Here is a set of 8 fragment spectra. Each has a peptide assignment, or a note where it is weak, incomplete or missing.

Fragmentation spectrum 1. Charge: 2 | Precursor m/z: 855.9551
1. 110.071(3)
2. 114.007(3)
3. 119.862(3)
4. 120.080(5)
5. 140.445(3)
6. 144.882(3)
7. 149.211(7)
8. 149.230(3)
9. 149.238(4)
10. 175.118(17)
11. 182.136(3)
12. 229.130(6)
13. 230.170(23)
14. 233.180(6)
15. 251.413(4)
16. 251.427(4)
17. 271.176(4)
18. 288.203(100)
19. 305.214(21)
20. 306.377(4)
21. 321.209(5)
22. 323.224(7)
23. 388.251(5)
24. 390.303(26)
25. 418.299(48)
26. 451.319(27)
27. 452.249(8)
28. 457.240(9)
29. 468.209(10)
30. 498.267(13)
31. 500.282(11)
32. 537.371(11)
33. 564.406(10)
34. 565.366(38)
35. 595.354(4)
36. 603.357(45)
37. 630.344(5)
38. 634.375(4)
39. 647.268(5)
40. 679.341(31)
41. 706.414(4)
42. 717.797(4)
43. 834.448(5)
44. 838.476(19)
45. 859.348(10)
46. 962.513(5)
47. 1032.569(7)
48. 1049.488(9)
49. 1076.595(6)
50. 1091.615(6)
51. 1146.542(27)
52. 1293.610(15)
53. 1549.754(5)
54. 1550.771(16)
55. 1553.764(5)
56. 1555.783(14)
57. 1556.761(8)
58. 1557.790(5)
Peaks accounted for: 120.080 -> immonium F | 175.118 -> y1 | 271.176 -> y2-NH3 | 288.203 -> y2 | 305.214 -> whole tag | 390.303 -> a1 | 418.299 -> b1 | 468.209 -> y8-NH3++ | 498.267 -> y4-H2O | 537.371 -> a2 | 565.366 -> b2 | 647.268 -> int(PSADYP[Oxidation]) | 679.341 -> y5 | 1032.569 -> b7 | 1049.488 -> y9 | 1146.542 -> y10 | 1293.610 -> y11
Top candidate: [TMTpro]-LFPPSADYP[Oxidation]DLR
Confidence: 55%
Also possible: something else, probability 45%

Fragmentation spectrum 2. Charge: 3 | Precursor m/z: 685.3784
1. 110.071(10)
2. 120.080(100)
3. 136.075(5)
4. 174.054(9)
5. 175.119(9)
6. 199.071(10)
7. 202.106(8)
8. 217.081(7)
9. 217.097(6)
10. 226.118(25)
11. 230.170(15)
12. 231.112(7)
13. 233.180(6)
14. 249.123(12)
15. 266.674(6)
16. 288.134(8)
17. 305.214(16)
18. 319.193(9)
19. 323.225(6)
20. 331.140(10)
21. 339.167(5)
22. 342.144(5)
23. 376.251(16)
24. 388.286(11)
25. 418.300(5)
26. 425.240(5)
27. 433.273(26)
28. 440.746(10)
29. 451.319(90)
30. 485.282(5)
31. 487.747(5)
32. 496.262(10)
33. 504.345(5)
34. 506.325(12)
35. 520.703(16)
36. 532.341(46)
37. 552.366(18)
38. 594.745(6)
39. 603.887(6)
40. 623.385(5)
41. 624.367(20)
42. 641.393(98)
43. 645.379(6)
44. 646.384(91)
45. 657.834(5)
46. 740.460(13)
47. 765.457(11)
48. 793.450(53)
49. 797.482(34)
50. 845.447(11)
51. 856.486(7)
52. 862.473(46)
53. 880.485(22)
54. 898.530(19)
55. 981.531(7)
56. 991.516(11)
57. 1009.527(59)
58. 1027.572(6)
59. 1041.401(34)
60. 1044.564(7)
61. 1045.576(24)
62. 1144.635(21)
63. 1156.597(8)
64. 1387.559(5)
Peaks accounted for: 120.080 -> immonium F | 199.071 -> int(SE-H2O) | 217.081 -> int(SE) | 231.112 -> int(FT-H2O) | 249.123 -> int(FT) | 305.214 -> whole tag | 376.251 -> b1 | 433.273 -> b2 | 451.319 -> y1 | 504.345 -> a3 | 532.341 -> b3 | 623.385 -> y2-H2O | 624.367 -> y2-NH3 | 641.393 -> y2 | 646.384 -> b4 | 740.460 -> y3 | 765.457 -> a5 | 793.450 -> b5 | 797.482 -> y4 | 862.473 -> b6-H2O | 880.485 -> b6 | 898.530 -> y5 | 981.531 -> a7 | 991.516 -> b7-H2O | 1009.527 -> b7 | 1156.597 -> b8
Top candidate: [TMTpro]-AGVNFSEFTGVW[Trp->Kynurenin]K[TMTpro]
Confidence: 90%
Mods: a TMTpro tag on the N-terminus, oxidation to kynurenine on W12 and a TMTpro tag on K13 | Calculated mass: 2053.1130 Da | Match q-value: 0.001 | From protein: Programmed cell death protein 6 (Pdcd6, P12815) | Protein positions: 78-90 | Residues the ladder does not order: none

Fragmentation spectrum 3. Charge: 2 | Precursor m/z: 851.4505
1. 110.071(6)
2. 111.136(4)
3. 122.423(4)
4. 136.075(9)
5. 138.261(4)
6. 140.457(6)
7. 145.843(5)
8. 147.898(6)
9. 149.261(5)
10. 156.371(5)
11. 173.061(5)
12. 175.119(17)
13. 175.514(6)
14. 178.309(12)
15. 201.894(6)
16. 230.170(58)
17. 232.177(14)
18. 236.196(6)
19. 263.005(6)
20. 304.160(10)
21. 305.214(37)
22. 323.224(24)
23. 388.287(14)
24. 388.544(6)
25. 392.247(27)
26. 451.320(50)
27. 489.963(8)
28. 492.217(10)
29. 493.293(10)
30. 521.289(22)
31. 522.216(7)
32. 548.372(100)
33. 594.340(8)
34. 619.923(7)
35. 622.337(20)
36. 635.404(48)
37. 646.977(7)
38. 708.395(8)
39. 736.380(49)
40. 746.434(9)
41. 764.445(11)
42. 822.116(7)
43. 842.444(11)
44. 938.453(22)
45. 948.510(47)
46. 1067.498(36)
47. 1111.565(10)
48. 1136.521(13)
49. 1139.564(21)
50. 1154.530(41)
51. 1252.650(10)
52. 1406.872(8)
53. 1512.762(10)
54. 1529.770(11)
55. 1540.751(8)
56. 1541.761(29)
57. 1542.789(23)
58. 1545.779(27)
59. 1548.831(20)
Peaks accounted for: 305.214 -> whole tag | 392.247 -> b1 | 451.320 -> y1 | 493.293 -> a2 | 521.289 -> b2 | 548.372 -> y2 | 594.340 -> a3 | 622.337 -> b3 | 635.404 -> y3 | 736.380 -> b4 | 746.434 -> y4-H2O | 764.445 -> y4 | 842.444 -> prec-H2O++ | 938.453 -> b5 | 948.510 -> y5-H2O | 1067.498 -> b6 | 1136.521 -> b7-H2O | 1154.530 -> b7
Top candidate: [TMTpro]-SETNW[Oxidation]ESPK[TMTpro]
Confidence: 90%
Mods: a TMTpro tag on the N-terminus, oxidation on W5 and a TMTpro tag on K9 | Calculated mass: 1700.8867 Da | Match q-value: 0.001 | From protein: Protein LYRIC (Mtdh, Q80WJ7) | Protein positions: 559-567 | Residues the ladder does not order: none

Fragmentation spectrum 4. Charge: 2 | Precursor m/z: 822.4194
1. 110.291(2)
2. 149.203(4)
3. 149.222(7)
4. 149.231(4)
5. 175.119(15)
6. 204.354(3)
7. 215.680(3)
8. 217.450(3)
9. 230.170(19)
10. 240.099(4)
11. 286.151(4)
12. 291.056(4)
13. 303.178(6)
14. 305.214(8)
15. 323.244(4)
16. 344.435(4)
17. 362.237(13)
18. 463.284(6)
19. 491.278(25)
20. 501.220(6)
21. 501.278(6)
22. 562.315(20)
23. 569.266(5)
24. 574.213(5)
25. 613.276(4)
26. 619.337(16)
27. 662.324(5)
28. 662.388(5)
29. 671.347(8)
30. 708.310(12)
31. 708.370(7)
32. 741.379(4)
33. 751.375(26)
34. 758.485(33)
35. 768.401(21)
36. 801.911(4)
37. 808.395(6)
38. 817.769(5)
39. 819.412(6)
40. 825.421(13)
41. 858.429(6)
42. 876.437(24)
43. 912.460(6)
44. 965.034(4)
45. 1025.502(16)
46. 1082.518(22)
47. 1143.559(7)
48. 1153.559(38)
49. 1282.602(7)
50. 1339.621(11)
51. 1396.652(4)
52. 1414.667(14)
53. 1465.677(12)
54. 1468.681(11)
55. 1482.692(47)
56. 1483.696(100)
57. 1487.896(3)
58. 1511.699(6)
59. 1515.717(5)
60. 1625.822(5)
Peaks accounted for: 175.119 -> y1 | 286.151 -> y3-NH3 | 303.178 -> y3 | 305.214 -> whole tag | 362.237 -> b1 | 463.284 -> a2 | 491.278 -> b2 | 501.278 -> y5 | 562.315 -> b3 | 619.337 -> b4 | 671.347 -> y7 | 751.375 -> y8-NH3 | 768.401 -> y8 | 808.395 -> y9-NH3 | 819.412 -> b6 | 825.421 -> y9 | 858.429 -> b7-H2O | 876.437 -> b7 | 912.460 -> y10 | 1025.502 -> y11 | 1082.518 -> y12 | 1143.559 -> b10 | 1153.559 -> y13 | 1282.602 -> y14
Top candidate: [TMTpro]-GEAGP[Oxidation]SGPP[Oxidation]GPTGAR
Confidence: 75%
Also possible: something else, probability 25%

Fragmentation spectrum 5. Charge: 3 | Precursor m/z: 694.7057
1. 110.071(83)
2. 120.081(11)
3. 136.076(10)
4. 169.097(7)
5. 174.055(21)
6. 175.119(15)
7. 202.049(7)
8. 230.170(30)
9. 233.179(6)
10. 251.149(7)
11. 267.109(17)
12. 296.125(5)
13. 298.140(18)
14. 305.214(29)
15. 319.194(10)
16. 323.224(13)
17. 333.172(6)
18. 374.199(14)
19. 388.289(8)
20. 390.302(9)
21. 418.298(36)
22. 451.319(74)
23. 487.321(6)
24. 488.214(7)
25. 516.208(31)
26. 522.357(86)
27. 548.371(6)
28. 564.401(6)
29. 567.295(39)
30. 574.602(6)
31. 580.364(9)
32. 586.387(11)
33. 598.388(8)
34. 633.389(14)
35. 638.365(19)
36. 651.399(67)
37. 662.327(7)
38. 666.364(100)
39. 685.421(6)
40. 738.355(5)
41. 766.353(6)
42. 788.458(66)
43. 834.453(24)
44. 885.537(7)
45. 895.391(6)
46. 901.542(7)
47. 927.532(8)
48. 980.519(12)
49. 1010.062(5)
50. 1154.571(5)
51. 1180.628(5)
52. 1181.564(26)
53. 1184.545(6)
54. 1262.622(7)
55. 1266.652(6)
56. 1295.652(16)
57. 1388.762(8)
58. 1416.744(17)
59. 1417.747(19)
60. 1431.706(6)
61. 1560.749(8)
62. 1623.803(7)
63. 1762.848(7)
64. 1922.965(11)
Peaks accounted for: 110.071 -> immonium H | 169.097 -> int(PA) | 251.149 -> int(IH) | 267.109 -> int(HE) | 298.140 -> int(PAE) | 305.214 -> whole tag | 390.302 -> a1 | 418.298 -> b1 | 451.319 -> y1 | 516.208 -> int(PAEW[+31.9898]) | 522.357 -> y2 | 567.295 -> b2 | 633.389 -> y3-H2O | 638.365 -> a3 | 651.399 -> y3 | 666.364 -> b3 | 766.353 -> int(PAEW[+31.9898]IH) | 788.458 -> y4 | 834.453 -> b5 | 901.542 -> y5 | 1181.564 -> b7 | 1416.744 -> y9 | 1417.747 -> y9 isotope | 1431.706 -> b9 | 1560.749 -> b10
Top candidate: [+304.2071]-LC[+45.9877]VPAEW[+31.9898]IHEAK[+304.2071]
Confidence: 40%
Also possible: something else, probability 60%

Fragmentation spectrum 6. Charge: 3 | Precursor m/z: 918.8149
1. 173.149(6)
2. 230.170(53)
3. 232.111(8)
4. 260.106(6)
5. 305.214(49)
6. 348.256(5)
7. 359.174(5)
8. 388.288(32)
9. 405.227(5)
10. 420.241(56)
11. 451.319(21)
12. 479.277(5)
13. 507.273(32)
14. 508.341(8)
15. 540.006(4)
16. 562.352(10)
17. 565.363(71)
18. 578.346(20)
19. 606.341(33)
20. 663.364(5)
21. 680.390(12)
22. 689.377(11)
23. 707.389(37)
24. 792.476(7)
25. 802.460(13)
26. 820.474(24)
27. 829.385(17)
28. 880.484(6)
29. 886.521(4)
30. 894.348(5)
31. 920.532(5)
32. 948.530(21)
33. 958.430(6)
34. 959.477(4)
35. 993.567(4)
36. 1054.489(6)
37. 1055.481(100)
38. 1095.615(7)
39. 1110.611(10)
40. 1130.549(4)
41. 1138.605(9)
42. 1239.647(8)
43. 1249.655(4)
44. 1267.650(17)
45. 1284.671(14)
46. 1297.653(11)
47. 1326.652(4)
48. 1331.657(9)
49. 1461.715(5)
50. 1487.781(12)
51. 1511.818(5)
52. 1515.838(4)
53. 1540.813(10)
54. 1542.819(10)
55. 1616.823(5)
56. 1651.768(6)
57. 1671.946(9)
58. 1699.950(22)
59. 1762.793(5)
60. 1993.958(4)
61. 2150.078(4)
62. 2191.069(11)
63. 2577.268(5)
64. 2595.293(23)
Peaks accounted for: 305.214 -> whole tag | 420.241 -> b1 | 451.319 -> y1 | 479.277 -> a2 | 507.273 -> b2 | 508.341 -> y2 | 562.352 -> int(EK[+304.2071]) | 565.363 -> y3 | 578.346 -> a3 | 606.341 -> b3 | 663.364 -> y4-NH3 | 680.390 -> y4 | 689.377 -> b4-H2O | 707.389 -> b4 | 792.476 -> a5 | 802.460 -> b5-H2O | 820.474 -> b5 | 829.385 -> y5 | 880.484 -> int(QW[+3.9949]EK[+304.2071]) | 920.532 -> a6 | 948.530 -> b6 | 958.430 -> y6 | 959.477 -> y11-NH3++ | 1055.481 -> y7 | 1110.611 -> a7 | 1138.605 -> b7 | 1239.647 -> a8 | 1267.650 -> b8 | 1487.781 -> y8 | 1616.823 -> y9 | 1671.946 -> a9 | 1699.950 -> b9
Top candidate: [+304.2071]-DSVTLQW[+3.9949]EK[+304.2071]PEC[+45.9877]DGGK[+304.2071]
Confidence: 40%
Also possible: something else, probability 60%

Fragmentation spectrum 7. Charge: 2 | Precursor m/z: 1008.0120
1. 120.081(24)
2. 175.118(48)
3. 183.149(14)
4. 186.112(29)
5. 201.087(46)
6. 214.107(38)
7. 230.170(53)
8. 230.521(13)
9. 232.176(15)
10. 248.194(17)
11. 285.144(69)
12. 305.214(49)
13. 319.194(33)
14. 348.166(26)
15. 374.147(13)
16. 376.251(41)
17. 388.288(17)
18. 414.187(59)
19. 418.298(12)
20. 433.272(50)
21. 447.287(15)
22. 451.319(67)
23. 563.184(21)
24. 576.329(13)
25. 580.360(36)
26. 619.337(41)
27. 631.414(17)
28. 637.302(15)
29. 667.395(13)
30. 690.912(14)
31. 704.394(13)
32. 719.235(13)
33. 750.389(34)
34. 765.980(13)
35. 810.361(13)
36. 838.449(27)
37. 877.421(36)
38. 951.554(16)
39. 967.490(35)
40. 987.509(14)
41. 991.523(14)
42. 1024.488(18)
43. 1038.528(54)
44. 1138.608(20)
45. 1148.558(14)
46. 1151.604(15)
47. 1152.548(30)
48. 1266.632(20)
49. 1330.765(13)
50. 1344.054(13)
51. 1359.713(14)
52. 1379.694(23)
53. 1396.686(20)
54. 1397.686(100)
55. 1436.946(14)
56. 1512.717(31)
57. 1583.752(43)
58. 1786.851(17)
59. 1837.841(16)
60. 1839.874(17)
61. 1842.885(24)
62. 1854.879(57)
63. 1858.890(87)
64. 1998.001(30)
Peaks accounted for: 120.081 -> immonium F | 175.118 -> y1 | 305.214 -> whole tag | 348.166 -> y2-NH3 | 433.272 -> b1 | 619.337 -> b3 | 637.302 -> y5 | 750.389 -> y6 | 877.421 -> b5 | 991.523 -> y8 | 1024.488 -> b6 | 1138.608 -> y9 | 1152.548 -> b7 | 1396.686 -> y11
Top candidate: [TMTpro]-QADEEFQILANSW[Trp->Kynurenin]R
Confidence: 90%
Mods: a TMTpro tag on the N-terminus and oxidation to kynurenine on W13 | Calculated mass: 2014.0081 Da | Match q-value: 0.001 | From protein: Dolichyl-diphosphooligosaccharide--protein glycosyltransferase subunit MAGT1 (Magt1, Q9CQY5) | Protein positions: 92-105 | Residues the ladder does not order: A2-D3, A10-W13

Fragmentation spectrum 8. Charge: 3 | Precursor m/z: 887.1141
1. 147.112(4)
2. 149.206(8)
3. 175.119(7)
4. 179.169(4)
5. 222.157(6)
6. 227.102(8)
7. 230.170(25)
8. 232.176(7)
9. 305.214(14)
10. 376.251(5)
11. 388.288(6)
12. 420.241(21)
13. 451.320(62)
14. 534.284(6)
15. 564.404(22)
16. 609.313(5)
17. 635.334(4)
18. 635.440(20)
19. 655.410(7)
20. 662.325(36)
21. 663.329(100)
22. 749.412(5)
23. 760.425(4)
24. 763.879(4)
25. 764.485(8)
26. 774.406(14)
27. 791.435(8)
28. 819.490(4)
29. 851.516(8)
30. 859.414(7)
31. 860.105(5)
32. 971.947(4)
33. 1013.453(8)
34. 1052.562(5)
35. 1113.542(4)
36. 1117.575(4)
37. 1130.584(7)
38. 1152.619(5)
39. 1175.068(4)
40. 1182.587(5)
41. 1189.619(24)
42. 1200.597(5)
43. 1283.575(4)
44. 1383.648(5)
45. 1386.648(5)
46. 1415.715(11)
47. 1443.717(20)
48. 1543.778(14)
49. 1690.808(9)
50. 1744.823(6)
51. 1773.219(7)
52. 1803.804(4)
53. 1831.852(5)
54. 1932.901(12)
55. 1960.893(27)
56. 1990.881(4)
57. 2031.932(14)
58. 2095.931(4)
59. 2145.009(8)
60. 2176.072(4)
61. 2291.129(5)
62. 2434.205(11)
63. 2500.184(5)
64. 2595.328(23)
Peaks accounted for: 305.214 -> whole tag | 420.241 -> b1 | 451.320 -> y1 | 534.284 -> b2 | 564.404 -> y2 | 609.313 -> b9++ | 635.334 -> b3 | 635.440 -> y3 | 764.485 -> y4 | 774.406 -> b4-NH3 | 791.435 -> b4 | 851.516 -> y5 | 1052.562 -> y6-NH3 | 1130.584 -> b8 | 1152.619 -> y7-CH4SO | 1200.597 -> b9-NH3 | 1415.715 -> a11 | 1443.717 -> b11 | 1744.823 -> b13-CH4SO | 1831.852 -> b14-CH4SO | 1960.893 -> b15-CH4SO | 2031.932 -> b16-CH4SO | 2095.931 -> b16 | 2145.009 -> b17-CH4SO
Top candidate: [TMTpro]-DNTRPGANSPEM[Oxidation]W[Dioxidation]SEAIK[TMTpro]
Confidence: 90%
Mods: a TMTpro tag on the N-terminus, oxidation on M12, dioxidation on W13 and a TMTpro tag on K18 | Calculated mass: 2658.3205 Da | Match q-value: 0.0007 | From protein: ATP-dependent RNA helicase DDX1 (Ddx1, Q91VR5) | Protein positions: 473-490 | Residues the ladder does not order: P5-N8, P10-E11, M12-W13

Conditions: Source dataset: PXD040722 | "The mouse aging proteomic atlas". The biological source of the sample is Mus musculus. Digestion: trypsin. MS used: Orbitrap Fusion Lumos.